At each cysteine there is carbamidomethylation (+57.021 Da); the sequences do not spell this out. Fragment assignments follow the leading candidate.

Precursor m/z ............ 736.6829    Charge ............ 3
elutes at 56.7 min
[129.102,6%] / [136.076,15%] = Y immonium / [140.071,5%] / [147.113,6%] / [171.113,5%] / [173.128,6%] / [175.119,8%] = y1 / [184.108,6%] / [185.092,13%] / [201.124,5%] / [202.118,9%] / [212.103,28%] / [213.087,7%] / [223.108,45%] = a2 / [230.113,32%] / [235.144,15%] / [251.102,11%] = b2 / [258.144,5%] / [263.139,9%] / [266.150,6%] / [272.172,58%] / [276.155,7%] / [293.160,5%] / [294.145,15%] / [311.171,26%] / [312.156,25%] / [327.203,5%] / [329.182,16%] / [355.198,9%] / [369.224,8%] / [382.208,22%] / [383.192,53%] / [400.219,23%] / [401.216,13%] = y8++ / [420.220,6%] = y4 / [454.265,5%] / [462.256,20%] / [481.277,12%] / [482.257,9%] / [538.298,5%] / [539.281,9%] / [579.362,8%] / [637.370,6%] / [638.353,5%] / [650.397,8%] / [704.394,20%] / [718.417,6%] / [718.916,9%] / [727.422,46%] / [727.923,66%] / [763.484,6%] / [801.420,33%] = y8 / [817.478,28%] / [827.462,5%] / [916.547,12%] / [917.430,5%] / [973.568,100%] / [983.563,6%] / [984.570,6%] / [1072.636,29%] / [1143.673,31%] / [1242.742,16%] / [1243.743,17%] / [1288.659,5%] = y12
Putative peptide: SYSSFNYASTGK[+114.0429]PNGLSTGR (90%)
Error: +1.2 ppm
Share of listed intensity explained: 13%
Bonds covered: 5 of 19
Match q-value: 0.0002
Species: Phaffia rhodozyma
Precursor neutral mass: 2207.027 Da
Stretches of unproven order: S1-Y2, S3-A8, S9-K12, P13-L16, S17-G19

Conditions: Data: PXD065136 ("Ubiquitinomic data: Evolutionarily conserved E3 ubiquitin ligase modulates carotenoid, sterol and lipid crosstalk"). Sampled organism(s): Phaffia rhodozyma. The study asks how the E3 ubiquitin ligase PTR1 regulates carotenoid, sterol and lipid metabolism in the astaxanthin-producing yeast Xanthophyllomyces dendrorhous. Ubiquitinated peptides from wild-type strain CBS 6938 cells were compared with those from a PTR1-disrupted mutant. Proteins were extracted from 12 h cultures in urea buffer, alkylated with iodoacetamide, digested with trypsin and desalted on C18. K-ε-GG peptides were enriched by antibody. Analysis used nanoLC C18 on a Q Exactive HF-X in positive mode, DDA top20 with HCD. Conditions of this sample: strain: CBS 6938; genotype: wild type; material: cells; time: 12 h culture; extract: K-ε-GG ubiquitin remnant peptide enrichment. Proteins were digested with trypsin. Precursors were fragmented using HCD; instrument: Q Exactive HF-X.